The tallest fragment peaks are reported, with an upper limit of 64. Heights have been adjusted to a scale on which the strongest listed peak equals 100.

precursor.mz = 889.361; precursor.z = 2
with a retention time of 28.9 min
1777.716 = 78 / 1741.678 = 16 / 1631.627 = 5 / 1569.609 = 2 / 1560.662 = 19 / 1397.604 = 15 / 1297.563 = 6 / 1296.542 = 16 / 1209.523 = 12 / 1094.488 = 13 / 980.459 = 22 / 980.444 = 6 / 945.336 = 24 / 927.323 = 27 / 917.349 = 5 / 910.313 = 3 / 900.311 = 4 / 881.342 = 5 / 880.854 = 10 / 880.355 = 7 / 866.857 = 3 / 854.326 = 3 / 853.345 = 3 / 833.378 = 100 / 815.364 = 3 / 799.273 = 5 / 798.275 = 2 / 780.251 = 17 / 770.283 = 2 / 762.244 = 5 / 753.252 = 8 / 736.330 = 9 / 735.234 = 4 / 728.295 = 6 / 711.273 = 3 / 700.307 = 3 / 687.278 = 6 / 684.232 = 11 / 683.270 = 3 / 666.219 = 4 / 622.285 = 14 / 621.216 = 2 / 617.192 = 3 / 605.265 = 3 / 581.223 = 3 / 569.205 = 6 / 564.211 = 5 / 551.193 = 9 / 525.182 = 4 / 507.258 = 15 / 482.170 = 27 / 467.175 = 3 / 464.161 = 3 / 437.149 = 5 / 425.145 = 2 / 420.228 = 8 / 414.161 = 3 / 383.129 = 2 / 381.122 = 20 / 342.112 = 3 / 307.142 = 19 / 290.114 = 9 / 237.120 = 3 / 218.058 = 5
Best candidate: GC[+57.0215]YTSDNFPNDSLC[+57.0215]K
Chance of being right: 0.99
Elemental formula: C73H108N20O28S2
Theoretical neutral mass: 1776.7083 Da
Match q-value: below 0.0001
Protein: TonB-dependent outer membrane receptor (CCNA_01155, A0A0H3C8S1)
Residues whose order the peaks leave open: G1-C2
What each peak is:
218.058: b_2
290.114: y_2-NH3
307.142: y_2
381.122: b_3
414.161: internal PNDS
420.228: y_3
425.145: internal C[+57.0215]YT
464.161: b_4-H2O
467.175: internal YTSD
482.170: b_4
507.258: y_4
551.193: b_5-H2O
569.205: b_5
605.265: y_10++
622.285: y_5
666.219: b_6-H2O
684.232: b_6
687.278: internal PNDSLC[+57.0215]
736.330: y_6
780.251: b_7-H2O
798.275: b_7
815.364: y_7-H2O
833.378: y_7
880.355: precursor-H2O++
880.854: precursor-NH3++
917.349: a_8
927.323: b_8-H2O
945.336: b_8
980.444: y_8
1094.488: y_9
1209.523: y_10
1296.542: y_11
1397.604: y_12
1560.662: y_13
1631.627: b_14
1777.716: precursor

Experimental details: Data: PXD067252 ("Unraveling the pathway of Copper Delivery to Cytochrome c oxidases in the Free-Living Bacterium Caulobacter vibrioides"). This sample is of Caulobacter vibrioides NA1000 origin. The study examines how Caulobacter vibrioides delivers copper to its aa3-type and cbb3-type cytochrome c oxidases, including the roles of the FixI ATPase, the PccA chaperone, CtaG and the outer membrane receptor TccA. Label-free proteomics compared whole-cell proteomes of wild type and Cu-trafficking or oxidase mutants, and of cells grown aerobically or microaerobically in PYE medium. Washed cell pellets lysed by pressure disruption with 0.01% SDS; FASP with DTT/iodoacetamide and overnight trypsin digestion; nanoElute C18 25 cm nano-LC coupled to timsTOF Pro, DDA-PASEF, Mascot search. The sample: strain: NA1000; material: whole cells. The digesting enzyme was trypsin. Note that the instrument was timsTOF Pro.